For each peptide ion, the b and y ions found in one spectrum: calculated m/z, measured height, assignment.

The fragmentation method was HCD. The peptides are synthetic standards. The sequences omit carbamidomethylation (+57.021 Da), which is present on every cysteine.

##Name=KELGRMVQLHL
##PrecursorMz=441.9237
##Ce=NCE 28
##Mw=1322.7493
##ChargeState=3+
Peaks
132.102	11 [y1]
258.145	2 [b2]
269.161	27 [y2]
292.679	1 [b5²⁺]
371.229	1 [b3]
382.245	4 [y3]
471.763	14 [b8²⁺]
477.271	15 [y8²⁺]
510.303	5 [y4]
528.305	28 [b9²⁺]
533.813	59 [y9²⁺]
596.835	16 [b10²⁺]
598.334	100 [y10²⁺]
609.372	1 [y5]
740.412	1 [y6]
942.519	2 [b8]
1055.603	3 [b9]

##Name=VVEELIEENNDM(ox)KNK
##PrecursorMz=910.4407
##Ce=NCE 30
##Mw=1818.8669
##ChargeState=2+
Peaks
147.113	5 [y1]
199.144	74 [b2]
261.156	26 [y2]
328.187	43 [b3]
389.251	13 [y3]
457.229	71 [b4]
536.286	28 [y4]
569.246	4 [y9²⁺]
570.313	62 [b5]
625.788	6 [y10²⁺]
651.313	5 [y5]
682.330	17 [y11²⁺]
683.397	18 [b6]
746.851	18 [y12²⁺]
765.356	15 [y6]
811.372	40 [y13²⁺]
860.907	5 [y14²⁺]
879.399	28 [y7]
1008.441	35 [y8]
1137.484	100 [y9]
1169.568	5 [b10]
1250.568	73 [y10]
1363.652	27 [y11]
1492.695	15 [y12]
1621.737	16 [y13]

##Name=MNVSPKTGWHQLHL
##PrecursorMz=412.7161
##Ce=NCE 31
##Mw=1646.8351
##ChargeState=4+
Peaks
132.102	47 [y1]
246.091	23 [b2]
269.161	100 [y2]
324.185	24 [y5²⁺]
345.159	5 [b3]
382.245	16 [y3]
406.224	35 [y10³⁺]
417.224	5 [y6²⁺]
435.235	27 [y11³⁺]
445.735	8 [y7²⁺]
496.259	39 [y8²⁺]
510.303	22 [y4]
560.307	30 [y9²⁺]
608.833	69 [y10²⁺]
647.362	39 [y5]
652.349	65 [y11²⁺]
657.339	8 [b6]
833.442	8 [y6]
890.463	23 [y7]
991.511	41 [y8]
1119.606	7 [y9]

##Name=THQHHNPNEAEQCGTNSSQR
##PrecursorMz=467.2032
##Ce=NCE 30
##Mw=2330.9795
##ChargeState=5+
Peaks
175.119	9 [y1]
239.114	19 [b2]
303.178	28 [y2]
322.814	6 [b8³⁺]
365.829	6 [b9³⁺]
378.170	25 [b6²⁺]
390.210	30 [y3]
477.242	34 [y4]
483.718	39 [b8²⁺]
548.239	100 [b9²⁺]
583.758	31 [b10²⁺]
591.284	27 [y5]
648.279	6 [b11²⁺]
755.333	21 [b6]

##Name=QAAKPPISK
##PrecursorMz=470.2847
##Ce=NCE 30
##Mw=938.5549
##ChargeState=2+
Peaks
147.113	47 [y1]
200.103	10 [b2]
234.145	36 [y2]
271.140	8 [b3]
335.218	3 [y6²⁺]
397.232	11 [b8²⁺]
406.255	3 [y8²⁺]
444.282	13 [y4]
541.334	100 [y5]
669.429	12 [y6]
740.466	25 [y7]
793.457	2 [b8]
811.504	8 [y8]

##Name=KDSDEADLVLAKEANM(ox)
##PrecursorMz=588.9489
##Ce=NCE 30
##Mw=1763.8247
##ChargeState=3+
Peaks
166.053	44 [y1]
244.129	3 [b2]
280.096	14 [y2]
340.158	2 [y6²⁺]
351.133	4 [y3]
381.151	6 [b7²⁺]
396.700	12 [y7²⁺]
437.693	7 [b8²⁺]
446.188	4 [b4]
480.176	3 [y4]
487.227	4 [b9²⁺]
575.231	7 [b5]
608.271	27 [y5]
646.268	9 [b6]
679.308	65 [y6]
707.857	5 [b13²⁺]
743.375	5 [b14²⁺]
761.295	78 [b7]
792.392	80 [y7]
800.397	14 [b15²⁺]
818.872	3 [y15²⁺]
874.379	100 [b8]
891.460	12 [y8]
973.447	56 [b9]
1086.531	5 [b10]
1157.568	4 [b11]

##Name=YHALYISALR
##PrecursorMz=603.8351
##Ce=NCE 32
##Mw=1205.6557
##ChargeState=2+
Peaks
175.119	8 [y1]
288.203	1 [y2]
301.130	100 [b2]
359.240	2 [y3]
372.167	38 [b3]
446.272	8 [y4]
485.251	7 [b4]
522.303	41 [y9²⁺]
559.356	12 [y5]
648.314	3 [b5]
722.420	24 [y6]
761.398	1 [b6]
835.504	31 [y7]
848.430	1 [b7]
906.541	79 [y8]
919.467	1 [b8]
1032.551	1 [b9]
1043.600	1 [y9]

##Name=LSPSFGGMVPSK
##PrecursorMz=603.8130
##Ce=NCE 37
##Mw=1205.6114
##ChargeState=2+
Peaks
147.113	8 [y1]
201.123	11 [b2]
234.145	12 [y2]
331.198	100 [y3]
385.208	1 [b4]
411.713	1 [y8²⁺]
430.266	10 [y4]
455.229	1 [y9²⁺]
503.755	16 [y10²⁺]
547.271	1 [y11²⁺]
618.328	7 [y6]
675.349	26 [y7]
822.418	25 [y8]
909.450	29 [y9]
1006.503	8 [y10]
1093.535	1 [y11]

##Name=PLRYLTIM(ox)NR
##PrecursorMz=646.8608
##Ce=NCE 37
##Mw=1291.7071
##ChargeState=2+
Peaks
175.119	100 [y1]
211.144	33 [b2]
289.162	29 [y2]
367.245	49 [b3]
372.724	11 [b6²⁺]
530.309	10 [b4]
549.281	8 [y4]
598.334	15 [y9²⁺]
643.393	24 [b5]
650.329	10 [y5]
744.440	47 [b6]
763.413	9 [y6]
857.524	46 [b7]
926.476	16 [y7]

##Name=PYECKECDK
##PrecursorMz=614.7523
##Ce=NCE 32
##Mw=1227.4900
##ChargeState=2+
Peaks
147.113	76 [y1]
261.123	60 [b2]
262.140	35 [y2]
422.170	35 [y3]
551.213	39 [y4]
566.226	96 [y8²⁺]
839.339	63 [y6]
968.381	100 [y7]
1131.445	76 [y8]

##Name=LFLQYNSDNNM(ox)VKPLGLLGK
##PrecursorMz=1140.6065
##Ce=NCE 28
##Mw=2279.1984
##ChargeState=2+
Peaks
147.113	2 [y1]
204.134	18 [y2]
261.160	49 [b2]
317.218	27 [y3]
374.244	19 [b3]
430.302	8 [y4]
487.324	24 [y5]
502.302	16 [b4]
600.408	4 [y6]
665.366	14 [b5]
697.461	100 [y7]
751.406	3 [y14²⁺]
779.409	6 [b6]
808.427	6 [y15²⁺]
825.556	26 [y8]
866.441	4 [b7]
889.959	13 [y16²⁺]
924.624	6 [y9]
953.988	11 [y17²⁺]
981.468	5 [b8]
1010.530	19 [y18²⁺]
1071.659	4 [y10]
1084.064	4 [y19²⁺]
1185.702	3 [y11]
1209.553	4 [b10]
1299.745	11 [y12]
1356.589	3 [b11]
1414.772	7 [y13]
1455.657	6 [b12]
1501.804	12 [y14]
1583.752	4 [b13]
1615.847	12 [y15]
1778.911	8 [y16]
1793.889	2 [b15]

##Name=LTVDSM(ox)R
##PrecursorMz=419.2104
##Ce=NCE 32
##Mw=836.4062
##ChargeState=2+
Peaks
175.119	16 [y1]
215.139	49 [b2]
312.145	3 [y5²⁺]
322.154	3 [y2]
362.668	1 [y6²⁺]
409.186	57 [y3]
524.213	93 [y4]
623.282	100 [y5]
724.329	56 [y6]

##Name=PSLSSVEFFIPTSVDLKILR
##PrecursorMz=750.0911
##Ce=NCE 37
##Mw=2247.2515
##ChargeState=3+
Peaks
175.119	11 [y1]
185.092	10 [b2]
288.203	4 [y2]
298.176	8 [b3]
321.737	2 [y5²⁺]
379.250	2 [y6²⁺]
385.208	10 [b4]
401.287	5 [y3]
472.240	4 [b5]
472.300	4 [y8²⁺]
522.824	5 [y9²⁺]
529.382	6 [y4]
571.351	25 [y10²⁺]
642.466	30 [y5]
700.351	24 [b7]
757.493	15 [y6]
847.420	13 [b8]
856.561	7 [y7]
943.594	20 [y8]
994.488	4 [b9]
1044.641	16 [y9]
1141.694	100 [y10]
1254.778	7 [y11]
1401.846	4 [y12]